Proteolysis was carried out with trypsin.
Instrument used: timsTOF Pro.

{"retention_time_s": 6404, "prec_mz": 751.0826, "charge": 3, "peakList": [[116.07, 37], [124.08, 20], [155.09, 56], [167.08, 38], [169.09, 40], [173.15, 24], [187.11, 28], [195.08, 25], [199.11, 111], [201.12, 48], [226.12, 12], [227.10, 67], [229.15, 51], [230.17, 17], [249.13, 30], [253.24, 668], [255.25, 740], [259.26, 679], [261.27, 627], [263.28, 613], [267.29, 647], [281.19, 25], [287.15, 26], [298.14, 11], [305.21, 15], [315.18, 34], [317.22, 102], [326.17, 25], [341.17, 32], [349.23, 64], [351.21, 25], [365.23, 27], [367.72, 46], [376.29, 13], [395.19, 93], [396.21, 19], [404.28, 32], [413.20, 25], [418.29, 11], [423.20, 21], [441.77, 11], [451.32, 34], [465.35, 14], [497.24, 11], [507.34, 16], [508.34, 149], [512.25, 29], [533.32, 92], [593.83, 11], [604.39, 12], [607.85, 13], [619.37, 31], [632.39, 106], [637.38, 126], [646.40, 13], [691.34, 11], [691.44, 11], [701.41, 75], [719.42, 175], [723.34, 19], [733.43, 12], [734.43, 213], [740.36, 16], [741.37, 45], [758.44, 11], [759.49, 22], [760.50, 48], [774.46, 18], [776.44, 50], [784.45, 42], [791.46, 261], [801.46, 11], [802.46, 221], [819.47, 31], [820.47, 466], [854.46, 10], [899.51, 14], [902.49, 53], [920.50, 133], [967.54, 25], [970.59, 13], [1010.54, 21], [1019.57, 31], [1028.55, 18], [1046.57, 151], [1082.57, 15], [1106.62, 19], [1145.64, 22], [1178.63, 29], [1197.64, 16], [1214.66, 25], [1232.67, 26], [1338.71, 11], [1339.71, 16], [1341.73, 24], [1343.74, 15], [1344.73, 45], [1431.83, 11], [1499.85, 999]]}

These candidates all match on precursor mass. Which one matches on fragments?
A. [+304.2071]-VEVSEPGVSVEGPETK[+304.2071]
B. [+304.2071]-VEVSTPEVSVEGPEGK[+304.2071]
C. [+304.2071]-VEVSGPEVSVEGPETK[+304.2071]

[+304.2071]-VEVSTPEVSVEGPEGK[+304.2071], choice B.

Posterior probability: 99%
Peak assignments:
int(PEV) 326.17
y4 2+ 367.72
a1 376.29
b1 404.28
y1 451.32
y2 508.34
b2 533.32
a3 604.39
y3-H2O 619.37
b3 632.39
y3 637.38
b4-H2O 701.41
b4 719.42
y4 734.43
y5 791.46
b5-H2O 802.46
b5 820.47
b6-H2O 899.51
y6-H2O 902.49
y6 920.50
y7 1019.57
b7-H2O 1028.55
b7 1046.57
b8 1145.64
b9-H2O 1214.66
b9 1232.67